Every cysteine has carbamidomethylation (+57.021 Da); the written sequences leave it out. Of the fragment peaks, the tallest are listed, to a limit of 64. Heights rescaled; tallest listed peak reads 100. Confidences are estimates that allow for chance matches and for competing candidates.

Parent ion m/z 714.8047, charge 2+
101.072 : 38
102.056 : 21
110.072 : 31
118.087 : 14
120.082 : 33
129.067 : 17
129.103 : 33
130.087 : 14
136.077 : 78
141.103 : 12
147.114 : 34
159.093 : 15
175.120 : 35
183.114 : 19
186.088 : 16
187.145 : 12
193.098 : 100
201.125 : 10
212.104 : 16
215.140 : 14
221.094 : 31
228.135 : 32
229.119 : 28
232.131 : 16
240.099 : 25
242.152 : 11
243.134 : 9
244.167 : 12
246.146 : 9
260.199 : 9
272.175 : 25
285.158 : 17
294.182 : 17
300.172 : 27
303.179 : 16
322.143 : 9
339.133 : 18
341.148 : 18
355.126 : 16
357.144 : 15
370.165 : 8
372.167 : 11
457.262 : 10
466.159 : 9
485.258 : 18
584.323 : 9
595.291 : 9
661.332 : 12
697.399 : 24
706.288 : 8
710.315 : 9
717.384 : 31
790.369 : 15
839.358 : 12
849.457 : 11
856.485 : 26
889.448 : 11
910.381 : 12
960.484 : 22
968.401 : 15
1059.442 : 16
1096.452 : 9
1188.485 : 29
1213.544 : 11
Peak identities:
mz,ion
147.114,y1
294.182,y2
910.381,y8
129.103,y1-H2O
130.087,y1-NH3
240.099,b2-NH3
355.126,b3-NH3
101.072,a1
706.288,p-NH3²⁺
102.056,Imm-E
120.082,Imm-F
Proposed peptide: QQDFDEDDAAFK
Confidence: 0.90
Chemical formula: C61H85N15O25 | Calculated monoisotopic mass: 1427.5841 Da | Mass error: +7.5 ppm | Explained intensity: 20% | Backbone bonds with an ion: 3 of 11 | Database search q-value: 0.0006 | Protein's organism: Candida albicans | Measured neutral mass: 1427.595 Da

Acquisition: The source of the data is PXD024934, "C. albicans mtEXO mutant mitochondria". Species of origin: Candida albicans. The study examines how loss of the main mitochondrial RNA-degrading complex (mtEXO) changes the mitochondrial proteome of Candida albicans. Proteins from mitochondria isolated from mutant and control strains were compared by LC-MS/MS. Recorded for this sample: material: isolated mitochondria; extract: FASP trypsin digest. The sample was digested using trypsin. Precursors were fragmented using HCD; instrument: LTQ Orbitrap Elite.